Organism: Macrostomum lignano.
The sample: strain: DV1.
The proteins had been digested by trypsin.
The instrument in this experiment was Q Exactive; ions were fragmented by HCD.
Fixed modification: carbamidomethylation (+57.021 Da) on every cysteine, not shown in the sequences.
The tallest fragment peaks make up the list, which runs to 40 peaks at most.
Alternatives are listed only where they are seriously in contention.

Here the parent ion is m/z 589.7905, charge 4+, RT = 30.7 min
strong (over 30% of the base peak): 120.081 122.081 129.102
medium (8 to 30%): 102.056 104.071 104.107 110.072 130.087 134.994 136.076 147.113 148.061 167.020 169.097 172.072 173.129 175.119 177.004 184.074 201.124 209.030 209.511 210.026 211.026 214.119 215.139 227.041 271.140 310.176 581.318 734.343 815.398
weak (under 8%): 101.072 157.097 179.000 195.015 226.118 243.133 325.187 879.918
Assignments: y1 +K = 147.11, y2 +Y = 310.18, y9^2 = 581.32, y13^2 = 815.40, y14^2 +E = 879.92, b2 +VN = 214.12, b3 +G = 271.14, y1-H2O = 129.10, y1-NH3 = 130.09, immonium Q = 101.07, immonium E = 102.06, immonium H = 110.07, immonium Y = 136.08
Best candidate: VNGVEVEHSDEPREEVQIYK
Reliability: 0.90
Chemical formula: C101H158N28O37; Calculated monoisotopic mass: 2355.1343 Da; Backbone bonds with an ion: 7 of 19; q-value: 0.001; From protein: VWFD domain-containing protein (BOX15_Mlig008746g1, A0A267ELT1); Species: Macrostomum lignano; Residues whose order the peaks leave open: V1-N2, V4-V6, H8-E11, P12-I18